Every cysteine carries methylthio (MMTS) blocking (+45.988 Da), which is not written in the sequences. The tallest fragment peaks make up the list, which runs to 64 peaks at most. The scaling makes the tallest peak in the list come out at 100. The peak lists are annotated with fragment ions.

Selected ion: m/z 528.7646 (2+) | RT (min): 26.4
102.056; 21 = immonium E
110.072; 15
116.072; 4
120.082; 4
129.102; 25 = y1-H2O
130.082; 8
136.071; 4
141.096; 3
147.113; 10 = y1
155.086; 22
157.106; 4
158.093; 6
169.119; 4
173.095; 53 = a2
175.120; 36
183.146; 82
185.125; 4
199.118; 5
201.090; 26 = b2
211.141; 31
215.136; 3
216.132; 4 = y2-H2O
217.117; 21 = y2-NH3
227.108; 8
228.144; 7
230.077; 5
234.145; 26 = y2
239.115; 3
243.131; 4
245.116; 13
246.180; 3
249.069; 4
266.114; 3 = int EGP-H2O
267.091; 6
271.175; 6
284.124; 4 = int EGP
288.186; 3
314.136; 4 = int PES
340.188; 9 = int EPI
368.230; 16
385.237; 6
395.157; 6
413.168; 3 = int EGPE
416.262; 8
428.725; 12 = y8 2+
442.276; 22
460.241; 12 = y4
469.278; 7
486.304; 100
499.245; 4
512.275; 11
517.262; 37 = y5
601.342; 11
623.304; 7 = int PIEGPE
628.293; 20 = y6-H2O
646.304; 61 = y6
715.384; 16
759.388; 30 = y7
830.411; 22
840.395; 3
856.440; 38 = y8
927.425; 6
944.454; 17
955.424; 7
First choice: AEPIEGPESK
Chance of being right: 0.99
Alternative assignments: n/a
Calculated mass: 1055.5135 Da
Mass error: +1.1 ppm
Explained intensity: 43%
Observed mass: 1055.515 Da
Order not shown by the fragments: A1-E2, P7-E8

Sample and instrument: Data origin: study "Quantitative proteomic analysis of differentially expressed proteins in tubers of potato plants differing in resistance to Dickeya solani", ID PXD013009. The sample was taken from Solanum tuberosum. Proteolytic enzyme: trypsin. Instrument | Q Exactive.